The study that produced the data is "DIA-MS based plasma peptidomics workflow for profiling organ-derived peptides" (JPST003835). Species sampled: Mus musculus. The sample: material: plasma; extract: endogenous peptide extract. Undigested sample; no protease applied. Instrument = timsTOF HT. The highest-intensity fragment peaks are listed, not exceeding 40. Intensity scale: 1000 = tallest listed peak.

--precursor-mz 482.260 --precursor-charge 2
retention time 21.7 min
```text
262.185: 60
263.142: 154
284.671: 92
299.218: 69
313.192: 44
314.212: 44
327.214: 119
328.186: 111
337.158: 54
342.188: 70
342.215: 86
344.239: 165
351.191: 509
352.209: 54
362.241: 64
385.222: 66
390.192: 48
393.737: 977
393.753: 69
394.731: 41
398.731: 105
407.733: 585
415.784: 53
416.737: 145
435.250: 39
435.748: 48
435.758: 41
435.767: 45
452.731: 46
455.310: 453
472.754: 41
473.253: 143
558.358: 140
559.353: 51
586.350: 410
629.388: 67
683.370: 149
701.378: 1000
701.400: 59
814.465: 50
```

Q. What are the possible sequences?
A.
* RGLKMDLM [95%]

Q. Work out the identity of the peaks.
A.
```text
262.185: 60 n/a
263.142: 154 y2
284.671: 92 b5-H2O^2
299.218: 69 a3
313.192: 44 n/a
314.212: 44 n/a
327.214: 119 b3
328.186: 111 n/a
337.158: 54 n/a
342.188: 70 b6-H2O^2
342.215: 86 n/a
344.239: 165 n/a
351.191: 509 b6^2
352.209: 54 n/a
362.241: 64 n/a
385.222: 66 n/a
390.192: 48 n/a
393.737: 977 n/a
393.753: 69 n/a
394.731: 41 n/a
398.731: 105 b7-H2O^2
407.733: 585 b7^2
415.784: 53 n/a
416.737: 145 n/a
435.250: 39 n/a
435.748: 48 n/a
435.758: 41 n/a
435.767: 45 n/a
452.731: 46 n/a
455.310: 453 b4
472.754: 41 n/a
473.253: 143 p-H2O^2
558.358: 140 a5
559.353: 51 n/a
586.350: 410 b5
629.388: 67 n/a
683.370: 149 b6-H2O
701.378: 1000 b6
701.400: 59 n/a
814.465: 50 b7
```

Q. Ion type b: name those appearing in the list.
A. b3, b4, b5, b6 and b7.